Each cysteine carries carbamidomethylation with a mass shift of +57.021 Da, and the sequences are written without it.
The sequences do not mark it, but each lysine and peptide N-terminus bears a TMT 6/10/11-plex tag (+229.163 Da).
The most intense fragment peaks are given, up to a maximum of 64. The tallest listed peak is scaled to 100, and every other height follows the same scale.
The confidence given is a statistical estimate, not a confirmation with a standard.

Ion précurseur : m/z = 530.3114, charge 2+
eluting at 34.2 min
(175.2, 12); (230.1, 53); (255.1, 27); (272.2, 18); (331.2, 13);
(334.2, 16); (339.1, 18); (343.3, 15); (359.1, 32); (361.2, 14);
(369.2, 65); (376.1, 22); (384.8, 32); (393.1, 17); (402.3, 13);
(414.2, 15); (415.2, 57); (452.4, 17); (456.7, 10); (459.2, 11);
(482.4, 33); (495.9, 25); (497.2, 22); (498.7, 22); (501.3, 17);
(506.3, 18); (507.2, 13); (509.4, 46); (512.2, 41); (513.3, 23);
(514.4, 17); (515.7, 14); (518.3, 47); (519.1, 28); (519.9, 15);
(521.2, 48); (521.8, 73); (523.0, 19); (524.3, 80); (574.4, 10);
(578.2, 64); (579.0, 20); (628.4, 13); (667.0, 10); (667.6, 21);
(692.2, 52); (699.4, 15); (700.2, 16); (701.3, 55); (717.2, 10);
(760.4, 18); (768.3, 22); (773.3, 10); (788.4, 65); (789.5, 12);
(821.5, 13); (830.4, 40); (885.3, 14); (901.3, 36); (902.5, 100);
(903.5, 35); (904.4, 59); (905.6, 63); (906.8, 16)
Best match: YGQPIPR
Assignment confidence: strong, 90%
Intensity explained: 18%
Ions assigned: 175.2 y1, 255.1 y2-NH3, 272.2 y2, 334.2 y6 2+, 393.1 b1, 482.4 y4, 521.2 p-H2O 2+, 578.2 b3, 579.0 b3 iso1, 788.4 b5, 789.5 b5 iso1, 885.3 b6

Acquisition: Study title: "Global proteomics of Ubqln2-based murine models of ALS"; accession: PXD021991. Organisms in this study: Homo sapiens and Mus musculus. The sample: material: hippocampus; tmt channels: Ubqln2 knockout and wild type littermates mixed; method: TMT10-plex SPS-MS3, Orbitrap Fusion; fraction: 3. The protease here was trypsin. Dissociation method: CID. The fragment scans are low resolution (about ±0.5 m/z).